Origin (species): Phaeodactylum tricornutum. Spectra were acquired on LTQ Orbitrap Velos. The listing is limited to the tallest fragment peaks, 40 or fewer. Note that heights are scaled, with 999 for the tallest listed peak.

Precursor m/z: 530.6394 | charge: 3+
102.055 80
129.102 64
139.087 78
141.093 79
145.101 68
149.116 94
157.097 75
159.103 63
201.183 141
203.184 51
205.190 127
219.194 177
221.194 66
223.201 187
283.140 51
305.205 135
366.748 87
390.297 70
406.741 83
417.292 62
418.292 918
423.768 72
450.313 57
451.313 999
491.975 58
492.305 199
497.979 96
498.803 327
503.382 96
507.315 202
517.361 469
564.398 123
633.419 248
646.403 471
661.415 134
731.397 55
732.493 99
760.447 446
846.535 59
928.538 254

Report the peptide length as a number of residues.
Residue count: 8.

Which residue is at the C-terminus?
K = lysine.

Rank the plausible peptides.
[+304.2054]-LVENVS[+79.9663]IK[+304.2054]
Probability correct: 0.99
Close rivals: none

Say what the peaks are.
ion	m/z
y1	451.31
y2	564.40
y3	731.40
b1	418.29
b2	517.36
b3	646.40
b4	760.45
y3-H3PO4	633.42
y4-H3PO4	732.49
y4-H3PO4^2	366.75
y5-H3PO4	846.54
y5-H3PO4^2	423.77
b6-H3PO4	928.54
a1	390.30
precursor-H3PO4^3	497.98
E immonium	102.06
cleaved tag	305.21

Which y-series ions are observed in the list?
y1, y2 and y3.